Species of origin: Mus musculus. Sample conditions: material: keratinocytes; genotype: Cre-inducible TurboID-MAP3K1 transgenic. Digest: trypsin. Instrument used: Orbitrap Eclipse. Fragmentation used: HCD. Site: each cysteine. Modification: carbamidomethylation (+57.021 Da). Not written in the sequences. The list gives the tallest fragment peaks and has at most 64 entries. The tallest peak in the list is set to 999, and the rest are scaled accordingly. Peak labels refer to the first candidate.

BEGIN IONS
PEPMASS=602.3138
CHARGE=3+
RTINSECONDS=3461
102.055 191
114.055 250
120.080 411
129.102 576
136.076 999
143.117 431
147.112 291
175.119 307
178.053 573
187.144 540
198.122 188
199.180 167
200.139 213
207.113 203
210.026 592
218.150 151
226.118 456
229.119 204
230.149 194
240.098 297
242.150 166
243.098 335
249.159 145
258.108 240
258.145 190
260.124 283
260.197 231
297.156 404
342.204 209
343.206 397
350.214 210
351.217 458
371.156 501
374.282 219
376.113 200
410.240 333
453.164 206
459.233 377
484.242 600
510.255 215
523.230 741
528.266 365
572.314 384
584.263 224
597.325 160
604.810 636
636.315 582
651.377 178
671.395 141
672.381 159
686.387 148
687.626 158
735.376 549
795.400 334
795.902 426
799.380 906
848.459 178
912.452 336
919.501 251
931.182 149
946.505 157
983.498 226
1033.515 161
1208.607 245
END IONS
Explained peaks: 102.055 is imm(E) | 114.055 is b1+ | 136.076 is imm(Y) | 175.119 is y1+ | 243.098 is b2+ | 297.156 is internal-PQA | 371.156 is b3+ | 410.240 is internal-LPQA | 459.233 is y4-CH4SO+ | 484.242 is b4+ | 523.230 is y4+ | 572.314 is y5-CH4SO+ | 597.325 is b5+ | 604.810 is y10++ | 636.315 is y5+ | 686.387 is internal-PQALYL | 735.376 is y6-CH4SO+ | 799.380 is y6+ | 848.459 is y7-CH4SO+ | 912.452 is y7+ | 919.501 is y8-CH4SO+ | 983.498 is y8+ | 1208.607 is y10+
Best match: (+42.01)-AEQLLPQALYLSNM(+15.99)R
Chance of being right: 99%
Chemical formula: C79H129N21O25S; Calculated mass: 1803.9189 Da; Precursor mass error: +0.4 ppm; Bonds covered: 11 of 14; Measured neutral mass: 1803.920 Da; Order taken from the database: P6-Q7, S12-M14